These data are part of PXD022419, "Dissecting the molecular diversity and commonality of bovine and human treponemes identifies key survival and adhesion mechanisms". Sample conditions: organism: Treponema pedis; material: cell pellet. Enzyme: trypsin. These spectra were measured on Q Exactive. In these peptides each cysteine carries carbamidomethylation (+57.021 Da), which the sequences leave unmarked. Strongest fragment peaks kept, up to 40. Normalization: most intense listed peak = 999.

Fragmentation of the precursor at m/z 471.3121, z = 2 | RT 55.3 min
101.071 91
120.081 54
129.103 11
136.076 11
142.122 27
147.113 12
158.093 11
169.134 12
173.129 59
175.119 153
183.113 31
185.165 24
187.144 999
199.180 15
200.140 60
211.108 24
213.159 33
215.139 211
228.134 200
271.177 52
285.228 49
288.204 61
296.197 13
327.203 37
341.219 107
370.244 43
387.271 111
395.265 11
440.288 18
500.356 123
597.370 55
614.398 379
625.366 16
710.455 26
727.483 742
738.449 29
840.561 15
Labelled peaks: 158.093 y_1-NH3 | 175.119 y_1 | 185.165 int. IV-CO | 187.144 a_2 | 200.140 int. LN-CO | 213.159 int. IV | 215.139 b_2 | 228.134 int. LN | 271.177 y_2-NH3 | 288.204 y_2 | 327.203 int. NIV | 341.219 int. LLN | 370.244 y_3-NH3 | 387.271 y_3 | 440.288 int. LNIV | 500.356 y_4 | 597.370 y_5-NH3 | 614.398 y_5 | 710.455 y_6-NH3 | 727.483 y_6 | 840.561 y_7
Proposed sequence: TLLNIVLR
Estimated probability: 99%
Modified residues: none
Calculated mass: 940.6070 Da
Error: +2.9 ppm
Explained intensity: 88%
Cleavages seen: 7 of 7
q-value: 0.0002
Source protein: Uncharacterized protein (TPE_2761, S6A2B4)
Order taken from the database: none